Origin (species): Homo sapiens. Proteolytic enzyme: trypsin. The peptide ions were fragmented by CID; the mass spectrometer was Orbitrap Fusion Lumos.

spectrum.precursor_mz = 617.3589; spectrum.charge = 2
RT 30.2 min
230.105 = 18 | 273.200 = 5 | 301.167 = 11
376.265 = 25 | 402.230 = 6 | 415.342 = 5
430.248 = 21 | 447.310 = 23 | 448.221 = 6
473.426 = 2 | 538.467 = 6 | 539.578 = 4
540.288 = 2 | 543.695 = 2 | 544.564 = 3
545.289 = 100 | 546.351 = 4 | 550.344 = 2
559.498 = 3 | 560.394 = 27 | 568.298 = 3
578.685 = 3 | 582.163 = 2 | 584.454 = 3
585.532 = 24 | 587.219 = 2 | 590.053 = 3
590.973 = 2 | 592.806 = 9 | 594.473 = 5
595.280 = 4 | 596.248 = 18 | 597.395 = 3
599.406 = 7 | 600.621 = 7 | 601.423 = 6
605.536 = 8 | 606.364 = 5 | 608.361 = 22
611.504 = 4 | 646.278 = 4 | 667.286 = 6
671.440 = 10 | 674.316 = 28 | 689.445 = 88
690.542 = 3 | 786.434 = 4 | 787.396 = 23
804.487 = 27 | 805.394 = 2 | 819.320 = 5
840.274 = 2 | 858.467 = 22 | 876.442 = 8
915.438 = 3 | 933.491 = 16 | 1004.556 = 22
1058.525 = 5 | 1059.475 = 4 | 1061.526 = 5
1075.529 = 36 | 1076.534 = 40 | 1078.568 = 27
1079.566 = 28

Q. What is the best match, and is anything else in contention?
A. (tmt)-AEDELAK(tmt)
Probability: 99%
Other contenders: none

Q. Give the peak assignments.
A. 545.289 -> b3, 689.445 -> y4, 674.316 -> b4, 804.487 -> y5, 560.394 -> y3, 376.265 -> y1, 447.310 -> y2, 787.396 -> b5, 608.361 -> prec-H2O++, 858.467 -> b6, 430.248 -> b2, 933.491 -> y6, 671.440 -> y4-H2O, 786.434 -> y5-H2O

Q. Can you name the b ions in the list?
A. b2, b3, b4, b5 and b6.

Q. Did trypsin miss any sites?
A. The peptide contains none.